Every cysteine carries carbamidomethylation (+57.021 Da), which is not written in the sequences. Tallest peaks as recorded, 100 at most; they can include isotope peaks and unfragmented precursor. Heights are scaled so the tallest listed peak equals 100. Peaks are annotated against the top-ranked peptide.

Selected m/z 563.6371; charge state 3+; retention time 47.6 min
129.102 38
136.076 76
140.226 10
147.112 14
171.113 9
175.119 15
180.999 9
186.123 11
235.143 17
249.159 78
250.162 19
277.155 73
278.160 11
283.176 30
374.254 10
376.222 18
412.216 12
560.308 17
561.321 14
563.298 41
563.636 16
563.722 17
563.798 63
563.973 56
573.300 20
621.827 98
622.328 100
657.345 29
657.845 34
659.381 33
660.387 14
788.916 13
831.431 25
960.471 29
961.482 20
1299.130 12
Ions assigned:
175.119	y1
374.254	y3
560.308	y5
659.381	y6
831.431	y8
960.471	y9
573.300	y11²⁺
621.827	y12²⁺
657.345	y13²⁺
277.155	b2
376.222	b3
249.159	a2
563.636	precursor³⁺
171.113	internal VA
186.123	internal GK
283.176	internal PGK
412.216	internal PGKE
136.076	immonium Y
250.162	a2 iso1
278.160	b2 iso1
622.328	y12²⁺ iso1
657.845	y13²⁺ iso1
660.387	y6 iso1
961.482	y9 iso1
Proposed sequence: IYVAPGKEGDVGEAKR [99%]
Modifications: none
Molecular formula: C74H121N21O24
Backbone bonds with an ion: 10 of 15
Residues the ladder does not order: I1-Y2, G6-K7, G9-D10, G12-E13, A14-K15

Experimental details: The study covers Leishmania tarentolae and Trypanosoma cruzi cruzi. The protease used was trypsin. Instrument | Q Exactive.